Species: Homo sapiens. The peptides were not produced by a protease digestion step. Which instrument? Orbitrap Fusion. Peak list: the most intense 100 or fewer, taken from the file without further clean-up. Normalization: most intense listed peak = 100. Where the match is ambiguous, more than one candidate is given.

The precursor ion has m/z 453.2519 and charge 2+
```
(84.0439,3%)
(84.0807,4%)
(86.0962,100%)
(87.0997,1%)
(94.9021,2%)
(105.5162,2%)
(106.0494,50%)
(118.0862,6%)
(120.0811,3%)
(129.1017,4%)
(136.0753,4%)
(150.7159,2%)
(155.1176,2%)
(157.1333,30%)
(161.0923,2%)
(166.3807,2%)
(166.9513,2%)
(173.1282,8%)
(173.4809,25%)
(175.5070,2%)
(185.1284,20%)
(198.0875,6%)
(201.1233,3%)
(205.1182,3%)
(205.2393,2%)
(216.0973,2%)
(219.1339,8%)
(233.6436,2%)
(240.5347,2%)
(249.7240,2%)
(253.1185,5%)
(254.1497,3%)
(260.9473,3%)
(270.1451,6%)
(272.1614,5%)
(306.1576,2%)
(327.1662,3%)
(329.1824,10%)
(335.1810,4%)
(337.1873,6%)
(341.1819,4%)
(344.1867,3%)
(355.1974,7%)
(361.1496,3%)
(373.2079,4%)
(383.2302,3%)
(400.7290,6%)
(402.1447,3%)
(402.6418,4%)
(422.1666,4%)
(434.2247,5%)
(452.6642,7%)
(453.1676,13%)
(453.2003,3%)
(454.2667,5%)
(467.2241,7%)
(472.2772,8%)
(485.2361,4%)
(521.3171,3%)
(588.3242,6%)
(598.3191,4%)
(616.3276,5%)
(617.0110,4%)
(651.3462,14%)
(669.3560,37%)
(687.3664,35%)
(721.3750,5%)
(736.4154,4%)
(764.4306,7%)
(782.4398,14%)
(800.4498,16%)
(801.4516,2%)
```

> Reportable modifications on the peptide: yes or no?
No, none to report.

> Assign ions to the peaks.
106.0494 (y1); 219.1339 (y2); 434.2247 (y5); 721.3750 (y8); 185.1284 (b2); 272.1614 (b3); 373.2079 (b4); 472.2772 (b5); 616.3276 (b7); 687.3664 (b8); 800.4498 (b9); 201.1233 (y2-H2O); 254.1497 (b3-H2O); 355.1974 (b4-H2O); 598.3191 (b7-H2O); 669.3560 (b8-H2O); 782.4398 (b9-H2O); 157.1333 (a2); 198.0875 (GSA-H2O internal); 216.0973 (GSA internal); 329.1824 (GSAI internal); 86.0962 (imm. L/I); 87.0997 (imm. L/I 13C); 801.4516 (b9 13C)

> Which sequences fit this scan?
ALSTVGSAIS, 0.99

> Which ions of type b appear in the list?
b2, b3, b4, b5, b7, b8 and b9.